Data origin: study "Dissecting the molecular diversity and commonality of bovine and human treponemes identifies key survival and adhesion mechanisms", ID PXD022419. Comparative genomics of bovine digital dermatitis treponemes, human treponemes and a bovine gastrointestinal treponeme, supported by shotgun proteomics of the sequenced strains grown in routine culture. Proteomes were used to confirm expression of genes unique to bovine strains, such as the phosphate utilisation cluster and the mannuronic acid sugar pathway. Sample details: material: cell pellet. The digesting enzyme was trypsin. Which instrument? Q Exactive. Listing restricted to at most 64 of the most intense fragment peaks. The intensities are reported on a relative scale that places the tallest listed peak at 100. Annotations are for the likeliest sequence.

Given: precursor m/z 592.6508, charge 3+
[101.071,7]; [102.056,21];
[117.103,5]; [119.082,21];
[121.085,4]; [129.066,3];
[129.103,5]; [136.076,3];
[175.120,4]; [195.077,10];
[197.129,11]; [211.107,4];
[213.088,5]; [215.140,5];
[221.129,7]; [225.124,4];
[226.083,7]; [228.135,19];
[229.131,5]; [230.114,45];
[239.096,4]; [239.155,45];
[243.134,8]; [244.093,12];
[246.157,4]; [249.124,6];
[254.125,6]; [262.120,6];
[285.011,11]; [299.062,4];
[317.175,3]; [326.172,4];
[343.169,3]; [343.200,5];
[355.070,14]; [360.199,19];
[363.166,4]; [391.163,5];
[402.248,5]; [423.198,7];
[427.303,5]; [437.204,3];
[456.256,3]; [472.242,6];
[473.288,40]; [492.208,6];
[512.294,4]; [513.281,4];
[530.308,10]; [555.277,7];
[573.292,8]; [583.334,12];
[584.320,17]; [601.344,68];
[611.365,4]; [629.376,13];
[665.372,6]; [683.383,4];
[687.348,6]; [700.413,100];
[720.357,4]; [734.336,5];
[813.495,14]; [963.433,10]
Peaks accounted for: y2 246.157; y3 360.199; y4 473.288; y5 601.344; y6 700.413; y7 813.495; b2 230.114; b3 343.200; b4 472.242; b5 573.292; b6 720.357; b8 963.433; y2-NH3 229.131; y3-NH3 343.169; y4-NH3 456.256; y5-NH3 584.320; y6-NH3 683.383; b2-NH3 213.088; b3-NH3 326.172; b5-H2O 555.277; int LE-CO 215.140; int TF-CO 221.129; int LE-H2O 225.124; int NE-H2O 226.083; int VQ 228.135; int LE 243.134; int NE 244.093; int TF 249.124; int FN 262.120; int TFN 363.166; int FNE 391.163; int ETFN 492.208; int QLNR 512.294; imm(Q) 101.071; imm(E) 102.056
Rank 1: TQLETFNEIVQLNRA - secure
Mods: none; Calculated monoisotopic mass: 1774.9214 Da; Error: +5.2 ppm; Cleavages seen: 11 of 14; Order taken from the database: T1-Q2, N7-E8, R14-A15